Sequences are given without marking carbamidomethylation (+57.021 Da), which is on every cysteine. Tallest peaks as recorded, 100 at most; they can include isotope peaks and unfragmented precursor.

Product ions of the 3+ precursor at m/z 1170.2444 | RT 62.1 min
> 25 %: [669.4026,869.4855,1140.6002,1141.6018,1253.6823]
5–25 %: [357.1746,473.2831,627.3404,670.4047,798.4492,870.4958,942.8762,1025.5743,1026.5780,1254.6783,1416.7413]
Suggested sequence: TTLNELYGVSLNSDQEAQEYLN(+0.98)GVAEPVANIR
Probability correct: 0.90
Close rivals: none found
PTMs: deamidation on N22 | Molecular formula: C151H238N40O56 | Mass error: +3.1 ppm | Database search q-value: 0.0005 | Observed mass: 3507.711 Da | Order taken from the database: T1-E19, G23-V24, P27-V28, A29-R32
Labelled peaks: 357.17 internal LNE, 473.28 y4, 627.34 y12^2, 669.40 y6, 670.40 y6 M+1, 798.45 y7, 869.49 y8, 870.50 y8 M+1, 1025.57 y10, 1026.58 y10 M+1, 1140.60 y11, 1141.60 y11 M+1, 1253.68 y12, 1254.68 y12 M+1, 1416.74 y13

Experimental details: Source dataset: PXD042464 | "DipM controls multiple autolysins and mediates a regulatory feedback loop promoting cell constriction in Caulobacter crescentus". Source species: Caulobacter vibrioides. Sample details: strain: NA1000 derivative; material: cells; extract: anti-FLAG co-immunoprecipitation after formaldehyde crosslinking. For digestion, trypsin was used. Note that the data were acquired on Q Exactive Plus with HCD fragmentation.